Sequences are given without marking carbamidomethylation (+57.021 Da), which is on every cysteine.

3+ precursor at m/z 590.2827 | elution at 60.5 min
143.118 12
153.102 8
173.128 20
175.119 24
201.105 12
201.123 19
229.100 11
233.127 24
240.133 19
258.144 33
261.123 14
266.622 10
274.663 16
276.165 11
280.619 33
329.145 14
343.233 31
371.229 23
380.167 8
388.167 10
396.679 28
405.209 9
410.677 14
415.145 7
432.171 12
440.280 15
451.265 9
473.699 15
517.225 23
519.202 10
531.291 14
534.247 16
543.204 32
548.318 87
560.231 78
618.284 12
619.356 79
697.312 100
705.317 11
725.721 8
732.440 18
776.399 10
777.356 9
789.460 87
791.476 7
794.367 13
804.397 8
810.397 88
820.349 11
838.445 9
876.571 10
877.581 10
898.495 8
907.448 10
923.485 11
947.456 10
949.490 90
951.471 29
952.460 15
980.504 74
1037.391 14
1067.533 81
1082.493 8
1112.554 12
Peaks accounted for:
949.49 → y8
548.32 → y4
789.46 → y7
619.36 → y5
560.23 → b4
280.62 → b4++
543.20 → b4-NH3
233.13 → internal PY-CO
175.12 → y1
732.44 → y6
274.66 → y4++
261.12 → internal PY
410.68 → b6++
531.29 → y4-NH3
329.15 → b5++
1037.39 → b8
1112.55 → y9
432.17 → b3
820.35 → b6
519.20 → b8++
451.27 → y3
380.17 → internal HNQ
415.15 → b3-NH3
First choice: (carb)-HHNQPYCGIAPYIR
Assignment confidence: 0.99
Runners-up: none close
Elemental formula: C78H113N25O21S; Calculated monoisotopic mass: 1767.8264 Da; Bonds covered: 10 of 13; Organism: Homo sapiens; Neutral mass: 1767.826 Da; Order taken from the database: H1-N3, Y12-I13

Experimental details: Sample origin: Homo sapiens. The sample: strain: NB4; material: cells; medium: RPMI-1640; method: label-free nanoLC-MS/MS, Q Exactive, Top10 HCD. The enzyme used for digestion was trypsin. Acquired with HCD fragmentation.